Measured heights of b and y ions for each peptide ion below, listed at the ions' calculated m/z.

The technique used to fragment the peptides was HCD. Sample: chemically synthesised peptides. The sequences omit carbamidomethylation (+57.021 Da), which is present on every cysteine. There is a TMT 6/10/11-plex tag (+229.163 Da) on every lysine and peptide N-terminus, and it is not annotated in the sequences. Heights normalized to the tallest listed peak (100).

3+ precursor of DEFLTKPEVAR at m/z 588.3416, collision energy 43
175.119 100 y1
246.156 12 y2
286.164 1 y5^2
345.197 30 b1
345.224 25 y3
464.793 9 y6^2
474.240 60 b2
515.316 7 y7^2
571.320 54 y5
571.858 7 y8^2
596.853 38 b6^2
621.308 53 b3
645.393 11 y9^2
709.900 50 b8^2
734.392 28 b4
759.434 7 b9^2
794.953 9 b10^2
835.440 15 b5
928.578 4 y6
1029.625 9 y7
1142.709 3 y8
1289.778 2 y9

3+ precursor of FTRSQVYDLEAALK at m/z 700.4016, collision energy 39
317.697 4 b3^2
361.213 3 b4^2
376.276 40 y1
377.239 2 b1
425.243 6 b5^2
474.777 5 b6^2
478.286 2 b2
489.360 28 y2
556.309 6 b7^2
560.397 26 y3
613.822 100 b8^2
631.434 28 y4
634.387 1 b3
670.364 12 b9^2
734.885 34 b10^2
760.477 15 y5
770.404 18 b11^2
805.922 9 b12^2
849.478 2 b5
873.561 13 y6
948.546 2 b6
988.588 3 y7
1151.651 3 y8
1226.637 7 b8

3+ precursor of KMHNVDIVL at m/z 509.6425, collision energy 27
132.102 10 y1
231.170 10 y2
428.267 2 b3^2
485.289 3 b4^2
534.823 6 b5^2
592.337 99 b6^2
648.879 100 b7^2
698.413 29 b8^2

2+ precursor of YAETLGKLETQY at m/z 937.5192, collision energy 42
182.081 3 y1
393.234 100 b1
464.271 61 b2
593.313 99 b3
611.366 31 b7^2
667.908 11 b8^2
694.361 68 b4
732.429 13 b9^2
782.953 3 b10^2
807.445 26 b5
846.982 2 b11^2
864.466 27 b6
1010.572 5 y6
1067.593 19 y7
1180.677 7 y8
1221.724 3 b7
1281.725 4 y9
1410.768 2 y10
1481.805 2 y11

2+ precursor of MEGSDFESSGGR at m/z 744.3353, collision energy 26
175.119 15 y1
232.140 1 y2
289.162 4 y3
361.211 30 b1
376.194 6 y4
463.226 52 y5
490.253 40 b2
547.275 6 b3
592.269 4 y6
634.307 6 b4
739.337 100 y7
749.334 98 b5
854.364 3 y8
896.402 10 b6
941.396 4 y9
998.417 29 y10
1025.445 38 b7
1112.477 9 b8
1127.460 22 y11
1199.509 7 b9
1256.530 4 b10
1313.552 9 b11

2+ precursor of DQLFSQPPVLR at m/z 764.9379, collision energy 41
175.119 87 y1
288.203 11 y2
345.197 99 b1
387.271 3 y3
473.256 100 b2
484.324 12 y4
581.377 76 y5
586.340 97 b3
709.436 9 y6
733.408 62 b4
796.468 23 y7
820.440 41 b5
943.536 30 y8
948.499 46 b6
1045.552 1 b7
1056.620 17 y9
1184.679 44 y10

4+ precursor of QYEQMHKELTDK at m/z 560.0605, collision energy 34
358.229 20 b1
376.276 49 y1
443.603 31 y7^3
468.588 45 b7^3
487.283 12 y8^3
491.303 35 y2
511.603 100 b8^3
521.292 28 b2
523.750 31 b6^2
529.969 8 y9^3
549.297 49 b9^3
582.980 8 b10^3
592.350 87 y3
596.371 99 y6^2
621.322 9 b11^3
627.338 13 y11^3
650.335 53 b3
664.901 76 y7^2
702.379 4 b7^2
705.434 30 y4
730.421 26 y8^2
766.900 5 b8^2
778.393 55 b4
794.450 10 y9^2
823.442 5 b9^2
834.477 28 y5
858.971 3 y10^2
909.434 30 b5
940.503 3 y11^2

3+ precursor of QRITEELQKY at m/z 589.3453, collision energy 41
182.081 9 y1
257.669 33 b2^2
358.229 29 b1
364.734 6 b4^2
429.256 33 b5^2
493.777 81 b6^2
514.330 17 b2
539.339 100 y2
550.319 20 b7^2
614.348 37 b8^2
667.398 69 y3
704.904 4 y9^2
728.462 11 b4
780.482 37 y4
857.504 31 b5
909.524 20 y5
986.547 68 b6
1038.567 12 y6
1099.631 25 b7
1139.615 14 y7
1227.689 34 b8
1252.699 8 y8

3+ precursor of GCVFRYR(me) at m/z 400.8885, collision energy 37
189.135 54 y1
254.653 3 y3^2
287.192 23 b1
328.187 5 y4^2
352.198 42 y2
377.722 9 y5^2
425.234 9 b5^2
447.222 100 b2
457.737 9 y6^2
508.299 1 y3
546.291 25 b3
655.367 2 y4
693.359 4 b4